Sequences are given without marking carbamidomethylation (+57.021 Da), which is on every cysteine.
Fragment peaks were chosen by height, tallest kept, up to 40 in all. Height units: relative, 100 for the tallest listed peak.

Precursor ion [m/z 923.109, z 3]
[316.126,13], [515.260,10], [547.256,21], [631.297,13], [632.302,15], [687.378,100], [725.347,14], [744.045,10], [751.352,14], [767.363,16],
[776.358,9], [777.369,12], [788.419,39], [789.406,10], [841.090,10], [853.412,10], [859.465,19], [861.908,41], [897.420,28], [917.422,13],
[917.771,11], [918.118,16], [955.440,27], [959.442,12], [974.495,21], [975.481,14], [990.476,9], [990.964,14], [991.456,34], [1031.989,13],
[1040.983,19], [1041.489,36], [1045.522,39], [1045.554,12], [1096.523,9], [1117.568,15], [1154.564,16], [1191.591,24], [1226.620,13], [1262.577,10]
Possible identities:
1. PAM[Oxidation]APGSSHLGAPASTTTAADATPSGSLAR, moderate, 65%
2. PAMAP[Oxidation]GSSHLGAPASTTTAADATPSGSLAR, very low, 15%
3. P[Oxidation]AMAPGSSHLGAPASTTTAADATPSGSLAR, very low, 5%
The fragments leave the site open.
Species: Homo sapiens
Peak identities for the first candidate: b(12) 2+ = 547.256, b(14) 2+ = 631.297, y(7) = 687.378, b(16) 2+ = 725.347, y(8) = 788.419, y(17) 2+ = 789.406, y(9) = 859.465, b(19) 2+ = 861.908, b(20) 2+ = 897.420, p-NH3 3+ = 917.422, y(10) = 974.495, b(22) 2+ = 990.476, b(23)-H2O 2+ = 1031.989, b(23) 2+ = 1040.983, b(23) 2+ 13C = 1041.489, y(11) = 1045.522, y(27) 2+ = 1226.620

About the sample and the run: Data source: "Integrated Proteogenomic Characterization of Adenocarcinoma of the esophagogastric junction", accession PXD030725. Source species: Homo sapiens. The sample: material: esophagogastric junction tissue. The protease here was trypsin. MS used: autoflex.